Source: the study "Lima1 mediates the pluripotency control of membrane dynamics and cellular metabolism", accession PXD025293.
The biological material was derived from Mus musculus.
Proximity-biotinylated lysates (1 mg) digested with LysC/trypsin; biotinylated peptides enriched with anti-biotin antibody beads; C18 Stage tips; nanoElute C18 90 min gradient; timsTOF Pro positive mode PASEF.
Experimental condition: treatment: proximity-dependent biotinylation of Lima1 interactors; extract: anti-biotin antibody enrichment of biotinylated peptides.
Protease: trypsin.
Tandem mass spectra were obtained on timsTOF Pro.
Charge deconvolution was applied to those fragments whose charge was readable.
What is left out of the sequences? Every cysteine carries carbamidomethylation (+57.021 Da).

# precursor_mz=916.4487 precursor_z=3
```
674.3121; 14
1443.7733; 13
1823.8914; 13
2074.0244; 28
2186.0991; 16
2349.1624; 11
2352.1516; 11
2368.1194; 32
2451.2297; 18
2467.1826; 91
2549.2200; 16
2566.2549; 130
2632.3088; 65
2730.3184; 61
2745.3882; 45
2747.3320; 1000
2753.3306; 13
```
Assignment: DPANYILHAVLVHSGDNHGGHYVVY, probability 0.90
Precursor mass error: -0.3 ppm; Intensity explained: 89%; Bonds covered: 7 of 24; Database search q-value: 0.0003; Stretches of unproven order: P2-I6, L7-H8, A9-H13, S14-Y22
What each peak is:
2747.3320,prec
2566.2549,b24
2467.1826,b23
2632.3088,y24
2368.1194,b22
2074.0244,y19
2549.2200,b24-NH3
674.3121,b6
1823.8914,y17
1443.7733,b13